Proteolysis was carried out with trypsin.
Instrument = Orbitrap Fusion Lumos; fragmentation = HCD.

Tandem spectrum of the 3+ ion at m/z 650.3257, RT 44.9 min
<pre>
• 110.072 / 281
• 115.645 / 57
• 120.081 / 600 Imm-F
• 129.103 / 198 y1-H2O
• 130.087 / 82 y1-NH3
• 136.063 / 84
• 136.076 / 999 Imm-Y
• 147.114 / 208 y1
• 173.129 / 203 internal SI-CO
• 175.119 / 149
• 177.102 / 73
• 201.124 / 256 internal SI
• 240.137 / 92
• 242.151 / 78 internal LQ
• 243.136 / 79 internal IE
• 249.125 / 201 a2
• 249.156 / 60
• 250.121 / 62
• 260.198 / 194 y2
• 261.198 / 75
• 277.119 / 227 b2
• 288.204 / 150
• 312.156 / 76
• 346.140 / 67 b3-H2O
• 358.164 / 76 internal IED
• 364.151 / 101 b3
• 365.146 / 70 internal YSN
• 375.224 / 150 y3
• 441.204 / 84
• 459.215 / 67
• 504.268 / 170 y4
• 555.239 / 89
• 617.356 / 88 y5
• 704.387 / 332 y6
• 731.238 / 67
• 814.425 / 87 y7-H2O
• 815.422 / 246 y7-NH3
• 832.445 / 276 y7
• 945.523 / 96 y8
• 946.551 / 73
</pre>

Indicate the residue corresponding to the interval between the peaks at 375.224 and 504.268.
A residue mass of 129.043, that of glutamate (E), matches the observed gap of 129.044.

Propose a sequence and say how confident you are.
1. FESIYSNYLQSIEDIK (prob. 99%)

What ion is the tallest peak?
The m/z 136.076 peak is Imm-Y, meaning the immonium ion of tyrosine.

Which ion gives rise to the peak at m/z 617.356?
At m/z 617.356 the ion is y5, which denotes the last 5 residues (IEDIK), charge 1+.